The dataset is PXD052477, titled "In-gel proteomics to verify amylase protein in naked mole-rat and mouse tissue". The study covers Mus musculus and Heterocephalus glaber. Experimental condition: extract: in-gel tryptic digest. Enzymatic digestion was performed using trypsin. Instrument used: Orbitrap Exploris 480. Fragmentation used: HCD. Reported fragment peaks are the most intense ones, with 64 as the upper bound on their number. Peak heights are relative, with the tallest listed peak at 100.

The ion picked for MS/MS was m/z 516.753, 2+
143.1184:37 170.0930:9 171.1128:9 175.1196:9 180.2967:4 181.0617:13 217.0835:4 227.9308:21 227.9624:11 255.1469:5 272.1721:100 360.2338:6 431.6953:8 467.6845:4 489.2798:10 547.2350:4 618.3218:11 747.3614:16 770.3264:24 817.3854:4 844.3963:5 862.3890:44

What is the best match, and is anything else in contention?
1) GIDEEEKGR 0.99

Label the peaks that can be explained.
143.1184 a2
171.1128 b2
175.1196 y1
360.2338 y3
431.6953 y7++
489.2798 y4
618.3218 y5
747.3614 y6
844.3963 y7-H2O
862.3890 y7

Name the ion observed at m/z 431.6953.
The annotation at m/z 431.6953 is y7++, which stands for the last 7 residues (DEEEKGR), charge 2+.

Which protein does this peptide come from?
Ribosomal protein (GW7_14724, G5BPI5, Heterocephalus glaber), residues 868 to 876; the same sequence is also encoded elsewhere (other genes: 1).

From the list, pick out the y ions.
y1, y3, y4, y5, y6 and y7.